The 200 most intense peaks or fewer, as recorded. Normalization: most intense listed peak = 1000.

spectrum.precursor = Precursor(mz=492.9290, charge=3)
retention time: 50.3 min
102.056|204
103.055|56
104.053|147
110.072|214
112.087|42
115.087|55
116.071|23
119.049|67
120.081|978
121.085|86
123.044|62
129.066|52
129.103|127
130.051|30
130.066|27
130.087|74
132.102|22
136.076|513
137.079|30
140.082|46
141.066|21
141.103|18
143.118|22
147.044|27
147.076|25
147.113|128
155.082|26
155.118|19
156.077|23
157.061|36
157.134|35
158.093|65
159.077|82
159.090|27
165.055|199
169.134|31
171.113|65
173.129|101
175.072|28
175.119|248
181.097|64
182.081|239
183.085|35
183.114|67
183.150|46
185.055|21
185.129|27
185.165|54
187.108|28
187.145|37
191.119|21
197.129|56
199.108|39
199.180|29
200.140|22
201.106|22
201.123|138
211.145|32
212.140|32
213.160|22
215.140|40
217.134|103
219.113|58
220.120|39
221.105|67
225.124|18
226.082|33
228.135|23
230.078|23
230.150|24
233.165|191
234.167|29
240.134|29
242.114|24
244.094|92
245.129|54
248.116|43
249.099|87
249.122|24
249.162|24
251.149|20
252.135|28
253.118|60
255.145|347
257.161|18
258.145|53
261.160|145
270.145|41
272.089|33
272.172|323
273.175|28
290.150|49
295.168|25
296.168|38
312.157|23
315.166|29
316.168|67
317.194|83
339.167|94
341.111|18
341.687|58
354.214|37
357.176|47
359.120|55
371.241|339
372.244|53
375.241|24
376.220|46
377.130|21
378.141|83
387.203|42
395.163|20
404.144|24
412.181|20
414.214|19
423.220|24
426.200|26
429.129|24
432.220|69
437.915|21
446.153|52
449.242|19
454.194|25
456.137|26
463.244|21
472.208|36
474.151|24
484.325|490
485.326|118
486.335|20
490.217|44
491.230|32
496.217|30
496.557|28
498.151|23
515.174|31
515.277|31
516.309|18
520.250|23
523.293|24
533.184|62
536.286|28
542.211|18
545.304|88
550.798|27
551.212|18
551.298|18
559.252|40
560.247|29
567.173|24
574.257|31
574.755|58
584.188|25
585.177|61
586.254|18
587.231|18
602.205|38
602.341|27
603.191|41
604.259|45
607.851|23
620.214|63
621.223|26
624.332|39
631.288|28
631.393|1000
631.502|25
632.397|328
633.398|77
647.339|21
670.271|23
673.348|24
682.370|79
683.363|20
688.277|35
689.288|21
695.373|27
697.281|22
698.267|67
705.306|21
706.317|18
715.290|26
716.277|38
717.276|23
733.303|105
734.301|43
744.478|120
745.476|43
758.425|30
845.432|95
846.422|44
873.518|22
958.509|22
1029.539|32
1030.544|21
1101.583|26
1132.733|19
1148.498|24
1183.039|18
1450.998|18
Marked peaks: 102.06 -> imm(E), 112.09 -> imm(R-17), 120.08 -> imm(F), 121.09 -> imm(F) 13C, 147.08 -> int(SS-28), 157.06 -> int(SS-18), 158.09 -> y1-17, 169.13 -> int(VP-28), 173.13 -> a2, 175.07 -> int(SS), 175.12 -> y1, 183.11 -> b2-18, 185.17 -> int(LV-28), 197.13 -> int(VP), 201.12 -> b2, 213.16 -> int(LV), 226.08 -> int(NE-18), 230.08 -> int(DN), 233.17 -> int(IF-28), 234.17 -> int(IF-28) 13C, 244.09 -> int(NE), 255.15 -> y2-17, 261.16 -> int(IF), 270.15 -> b3-18, 272.17 -> y2, 273.18 -> y2 13C, 341.11 -> int(DNE-18), 354.21 -> y3-17, 357.18 -> b4-18, 359.12 -> int(DNE), 371.24 -> y3, 372.24 -> y3 13C, 377.13 -> int(SSSD), 404.14 -> int(SSDN), 446.15 -> int(SDNE), 472.21 -> b5-18, 484.33 -> y4, 485.33 -> y4 13C, 490.22 -> b5, 587.23 -> b6-17, 604.26 -> b6, 631.39 -> y5, 632.40 -> y5 13C, 633.40 -> y5 13C2, 673.35 -> y12-18^2+, 705.31 -> a7, 715.29 -> b7-18, 716.28 -> b7-17, 717.28 -> b7-17 13C, 733.30 -> b7, 734.30 -> b7 13C, 744.48 -> y6, 745.48 -> y6 13C, 873.52 -> y7
Assignment: ISSSDNEIFLVPR, near certain, 99%
Chemical formula: C65H105N17O22
Backbone bonds with an ion: 9 of 12

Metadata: The proteins underwent trypsin digestion. For these spectra the fragmentation method was HCD.